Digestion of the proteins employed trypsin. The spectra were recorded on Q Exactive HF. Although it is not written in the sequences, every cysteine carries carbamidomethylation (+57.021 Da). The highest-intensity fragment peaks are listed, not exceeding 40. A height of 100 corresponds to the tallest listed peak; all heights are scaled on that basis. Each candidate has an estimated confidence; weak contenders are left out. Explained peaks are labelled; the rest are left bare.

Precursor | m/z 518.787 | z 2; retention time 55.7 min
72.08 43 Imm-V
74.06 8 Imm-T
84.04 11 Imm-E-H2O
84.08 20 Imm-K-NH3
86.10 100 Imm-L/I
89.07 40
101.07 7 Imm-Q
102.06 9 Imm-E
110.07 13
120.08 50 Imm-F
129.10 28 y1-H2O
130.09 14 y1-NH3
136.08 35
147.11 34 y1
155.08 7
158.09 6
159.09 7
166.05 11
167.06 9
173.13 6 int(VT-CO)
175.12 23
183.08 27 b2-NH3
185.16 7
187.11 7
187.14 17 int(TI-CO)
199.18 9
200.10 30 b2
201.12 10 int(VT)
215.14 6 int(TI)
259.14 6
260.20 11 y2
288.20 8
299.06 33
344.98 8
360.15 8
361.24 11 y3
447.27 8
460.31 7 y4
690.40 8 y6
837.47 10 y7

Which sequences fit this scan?
AQFTEVTIK [99%]

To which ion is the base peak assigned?
At m/z 86.10 the ion is Imm-L/I, which denotes the immonium ion of leucine or isoleucine.